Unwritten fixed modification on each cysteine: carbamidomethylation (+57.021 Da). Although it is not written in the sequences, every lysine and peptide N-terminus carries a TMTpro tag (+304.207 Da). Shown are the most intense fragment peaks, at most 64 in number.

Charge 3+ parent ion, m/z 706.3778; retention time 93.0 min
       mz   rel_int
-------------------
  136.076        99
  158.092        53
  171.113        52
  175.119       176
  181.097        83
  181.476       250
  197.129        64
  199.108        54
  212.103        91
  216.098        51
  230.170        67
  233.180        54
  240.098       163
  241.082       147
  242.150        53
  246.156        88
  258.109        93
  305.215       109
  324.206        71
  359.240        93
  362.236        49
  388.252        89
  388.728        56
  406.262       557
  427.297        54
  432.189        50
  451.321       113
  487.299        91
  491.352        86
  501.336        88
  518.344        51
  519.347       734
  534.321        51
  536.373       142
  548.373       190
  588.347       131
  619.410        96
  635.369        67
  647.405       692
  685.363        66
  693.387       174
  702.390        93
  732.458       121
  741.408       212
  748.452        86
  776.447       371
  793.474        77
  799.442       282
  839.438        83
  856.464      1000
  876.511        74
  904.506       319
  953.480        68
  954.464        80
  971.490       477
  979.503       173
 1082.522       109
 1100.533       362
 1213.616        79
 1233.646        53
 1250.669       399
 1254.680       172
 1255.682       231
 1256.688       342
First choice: TLQEQLEN[+0.9840]GPNTQLAR - near certain
Mass error: +1.4 ppm; Intensity explained: 65%; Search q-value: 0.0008; Precursor neutral mass: 2116.112 Da
Peak assignments: 158.092 -> y1-NH3 | 175.119 -> y1 | 212.103 -> int PN | 216.098 -> int NT | 240.098 -> int QE-H2O | 242.150 -> int LQ | 246.156 -> y2 | 258.109 -> int QE | 305.215 -> whole tag | 359.240 -> y3 | 406.262 -> b1 | 487.299 -> y4 | 491.352 -> a2 | 501.336 -> b2-H2O | 519.347 -> b2 | 588.347 -> y5 | 619.410 -> a3 | 647.405 -> b3 | 685.363 -> y6-NH3 | 702.390 -> y6 | 748.452 -> a4 | 776.447 -> b4 | 799.442 -> y7 | 839.438 -> y8-NH3 | 856.464 -> y8 | 876.511 -> a5 | 904.506 -> b5 | 953.480 -> y9-H2O | 954.464 -> y9-NH3 | 971.490 -> y9 | 1082.522 -> y10-H2O | 1100.533 -> y10 | 1213.616 -> y11

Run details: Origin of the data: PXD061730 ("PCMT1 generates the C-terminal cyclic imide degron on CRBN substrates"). The study covers Homo sapiens and Mus musculus. Recorded for this sample: run type: fraction series; material: hippocampus; tmt channels: wild type and Crbn knockout mice (4 each); fraction: 14. Digestion: trypsin. Acquired on Orbitrap Eclipse with HCD.